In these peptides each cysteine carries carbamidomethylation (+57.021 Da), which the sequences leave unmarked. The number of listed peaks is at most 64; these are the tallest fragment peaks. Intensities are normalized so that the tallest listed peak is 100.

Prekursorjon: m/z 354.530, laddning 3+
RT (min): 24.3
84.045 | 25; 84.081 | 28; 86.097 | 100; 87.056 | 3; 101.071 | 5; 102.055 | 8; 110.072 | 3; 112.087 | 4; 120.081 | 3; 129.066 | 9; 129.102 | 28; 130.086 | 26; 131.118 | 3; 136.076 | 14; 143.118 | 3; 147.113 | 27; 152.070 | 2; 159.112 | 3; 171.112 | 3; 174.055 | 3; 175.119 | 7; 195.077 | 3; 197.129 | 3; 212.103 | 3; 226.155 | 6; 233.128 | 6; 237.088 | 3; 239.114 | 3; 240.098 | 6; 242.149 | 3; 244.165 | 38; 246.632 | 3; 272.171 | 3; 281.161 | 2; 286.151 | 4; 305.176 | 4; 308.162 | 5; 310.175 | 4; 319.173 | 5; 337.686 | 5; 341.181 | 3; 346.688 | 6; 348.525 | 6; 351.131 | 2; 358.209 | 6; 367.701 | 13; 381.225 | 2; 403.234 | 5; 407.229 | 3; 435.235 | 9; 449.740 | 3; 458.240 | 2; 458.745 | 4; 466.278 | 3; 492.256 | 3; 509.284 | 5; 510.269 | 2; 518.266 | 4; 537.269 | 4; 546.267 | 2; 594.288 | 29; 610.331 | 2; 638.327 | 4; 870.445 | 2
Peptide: QQLREPYK (0.99)
Chemical formula: C47H76N14O14
Theoretical neutral mass: 1060.5665 Da
Share of listed intensity explained: 65%
Cleavages seen: 5 of 7
Organism: Caenorhabditis elegans
Precursor neutral mass: 1060.568 Da
Residues the ladder does not order: R4-E5
Peak labels:
84.045 | 25 [immonium E-H2O]; 84.081 | 28 [immonium K-NH3]; 86.097 | 100 [immonium L/I]; 87.056 | 3 [n/a]; 101.071 | 5 [a1]; 102.055 | 8 [immonium E]; 110.072 | 3 [n/a]; 112.087 | 4 [immonium R-NH3]; 120.081 | 3 [n/a]; 129.066 | 9 [n/a]; 129.102 | 28 [y1-H2O]; 130.086 | 26 [y1-NH3]; 131.118 | 3 [n/a]; 136.076 | 14 [immonium Y]; 143.118 | 3 [n/a]; 147.113 | 27 [y1]; 152.070 | 2 [n/a]; 159.112 | 3 [n/a]; 171.112 | 3 [n/a]; 174.055 | 3 [n/a]; 175.119 | 7 [n/a]; 195.077 | 3 [n/a]; 197.129 | 3 [n/a]; 212.103 | 3 [n/a]; 226.155 | 6 [n/a]; 233.128 | 6 [n/a]; 237.088 | 3 [n/a]; 239.114 | 3 [b2-H2O]; 240.098 | 6 [b2-NH3]; 242.149 | 3 [QL internal]; 244.165 | 38 [n/a]; 246.632 | 3 [n/a]; 272.171 | 3 [n/a]; 281.161 | 2 [n/a]; 286.151 | 4 [RE internal]; 305.176 | 4 [n/a]; 308.162 | 5 [n/a]; 310.175 | 4 [y2]; 319.173 | 5 [b5-H2O(2+)]; 337.686 | 5 [y5-H2O(2+)]; 341.181 | 3 [n/a]; 346.688 | 6 [y5(2+)]; 348.525 | 6 [parent-H2O(3+)]; 351.131 | 2 [n/a]; 358.209 | 6 [n/a]; 367.701 | 13 [b6-H2O(2+)]; 381.225 | 2 [n/a]; 403.234 | 5 [y6(2+)]; 407.229 | 3 [y3]; 435.235 | 9 [n/a]; 449.740 | 3 [n/a]; 458.240 | 2 [b7(2+)]; 458.745 | 4 [y7-NH3(2+)]; 466.278 | 3 [n/a]; 492.256 | 3 [n/a]; 509.284 | 5 [b4-NH3]; 510.269 | 2 [n/a]; 518.266 | 4 [y4-H2O]; 537.269 | 4 [n/a]; 546.267 | 2 [REPY internal]; 594.288 | 29 [n/a]; 610.331 | 2 [n/a]; 638.327 | 4 [b5-NH3]; 870.445 | 2 [n/a]

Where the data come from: The study covers Caenorhabditis elegans and Homo sapiens. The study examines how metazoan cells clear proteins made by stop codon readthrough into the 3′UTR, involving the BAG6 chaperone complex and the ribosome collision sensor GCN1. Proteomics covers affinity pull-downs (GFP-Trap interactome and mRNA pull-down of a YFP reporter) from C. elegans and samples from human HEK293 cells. Protease for the digest: trypsin. Instrument = Q Exactive HF; fragmentation = HCD.